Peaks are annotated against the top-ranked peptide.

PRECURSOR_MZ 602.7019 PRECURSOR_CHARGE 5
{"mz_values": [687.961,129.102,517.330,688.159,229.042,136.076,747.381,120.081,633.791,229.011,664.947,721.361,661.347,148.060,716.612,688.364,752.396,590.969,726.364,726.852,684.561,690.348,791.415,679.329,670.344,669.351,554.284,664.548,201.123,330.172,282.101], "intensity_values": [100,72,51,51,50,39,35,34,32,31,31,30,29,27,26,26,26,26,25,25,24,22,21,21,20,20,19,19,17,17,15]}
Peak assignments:
y1 +E 148.060
y6 747.381
b10 2+ 633.791
b17 3+ 721.361
b2-H2O 2+ 120.081
imm(Y) 136.076
Suggested sequence: KQEDEVM(ox)RAYLQQLRQETGLRLC(cam)E
Probability correct: 60%
Other candidates: another sequence or form [40%]

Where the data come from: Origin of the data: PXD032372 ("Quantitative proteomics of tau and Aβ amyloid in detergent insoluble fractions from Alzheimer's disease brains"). In terms of species, the sample is from Homo sapiens. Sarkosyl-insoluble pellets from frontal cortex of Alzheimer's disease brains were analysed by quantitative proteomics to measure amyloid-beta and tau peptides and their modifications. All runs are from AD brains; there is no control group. Sample details: material: frontal cortex; clinical group: Alzheimer's disease. Proteins were digested with Lys-N. Recorded with HCD fragmentation (instrument: Orbitrap Eclipse).